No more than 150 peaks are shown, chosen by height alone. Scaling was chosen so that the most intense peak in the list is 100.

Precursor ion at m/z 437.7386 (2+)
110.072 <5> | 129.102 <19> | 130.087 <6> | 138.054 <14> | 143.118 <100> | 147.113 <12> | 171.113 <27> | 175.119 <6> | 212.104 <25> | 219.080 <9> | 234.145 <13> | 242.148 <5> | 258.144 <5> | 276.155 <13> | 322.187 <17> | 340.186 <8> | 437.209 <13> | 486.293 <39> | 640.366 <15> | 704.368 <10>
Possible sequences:
  AVAM(ox)PLEK (confidence 0.99)
Modifications: oxidation on M4 | Explained intensity: 74% | Bond coverage: 5 of 7 | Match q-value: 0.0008 | From protein: NADH dehydrogenase-like protein YjlD (yjlD, P80861) | Taxon: Bacillus subtilis | Neutral mass: 873.463 Da
Fragment assignments:
| m/z | ion |
|---|---|
| 129.102 | y1-H2O |
| 130.087 | y1-NH3 |
| 143.118 | a2 |
| 147.113 | y1 |
| 171.113 | b2 |
| 219.080 | internal-AM(ox) |
| 242.148 | b3 |
| 258.144 | y2-H2O |
| 276.155 | y2 |
| 340.186 | internal-PLE |
| 486.293 | y4 |
| 640.366 | y6-CH4SO |
| 704.368 | y6 |

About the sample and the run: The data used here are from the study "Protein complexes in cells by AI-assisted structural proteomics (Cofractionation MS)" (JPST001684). The sample under study is from Bacillus subtilis subsp. subtilis str. 168. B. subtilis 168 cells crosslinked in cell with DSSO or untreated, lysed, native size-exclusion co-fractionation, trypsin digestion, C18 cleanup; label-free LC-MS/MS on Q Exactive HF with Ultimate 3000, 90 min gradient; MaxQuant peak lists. Conditions of this sample: strain: 168. Digest: trypsin.